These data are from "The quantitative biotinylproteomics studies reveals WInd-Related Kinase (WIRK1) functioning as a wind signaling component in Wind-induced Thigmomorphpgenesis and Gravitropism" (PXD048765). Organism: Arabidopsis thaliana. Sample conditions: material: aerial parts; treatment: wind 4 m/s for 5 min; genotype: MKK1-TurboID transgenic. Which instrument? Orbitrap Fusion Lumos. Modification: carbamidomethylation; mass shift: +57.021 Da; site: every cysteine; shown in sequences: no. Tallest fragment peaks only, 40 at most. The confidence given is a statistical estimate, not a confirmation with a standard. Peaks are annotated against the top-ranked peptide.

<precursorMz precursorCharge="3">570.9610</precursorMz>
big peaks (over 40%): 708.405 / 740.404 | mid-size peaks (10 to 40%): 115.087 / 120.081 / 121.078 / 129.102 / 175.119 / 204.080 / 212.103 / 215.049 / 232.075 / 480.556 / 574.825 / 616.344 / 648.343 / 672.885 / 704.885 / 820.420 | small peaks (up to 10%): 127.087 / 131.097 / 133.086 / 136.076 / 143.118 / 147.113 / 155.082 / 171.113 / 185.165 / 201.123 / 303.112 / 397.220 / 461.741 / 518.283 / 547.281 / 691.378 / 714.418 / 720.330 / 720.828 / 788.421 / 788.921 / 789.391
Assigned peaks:
175.119,y1 +R
397.220,y6^2
461.741,y7^2 +E
518.283,y8^2 +L
574.825,y9^2 +L
648.343,y10^2 +M(ox)
704.885,y11^2 +L
740.404,y12^2 +A
820.420,y13^2 +C
547.281,y13^3
232.075,b2 +AC
303.112,b3 +A
616.344,y10-CH4SO^2
672.885,y11-CH4SO^2
708.405,y12-CH4SO^2
788.421,y13-CH4SO^2
204.080,a2
143.118,int(VA-CO)
171.113,int(VA)
136.076,Y immonium
788.921,y13-CH4SO^2 13C
Match: ACALM(ox)LLERYEVAR
P(correct): 99%
Elemental formula: C73H123N21O22S2
Neutral mass: 1709.861 Da
Order not fixed by the main ion series: R9-A13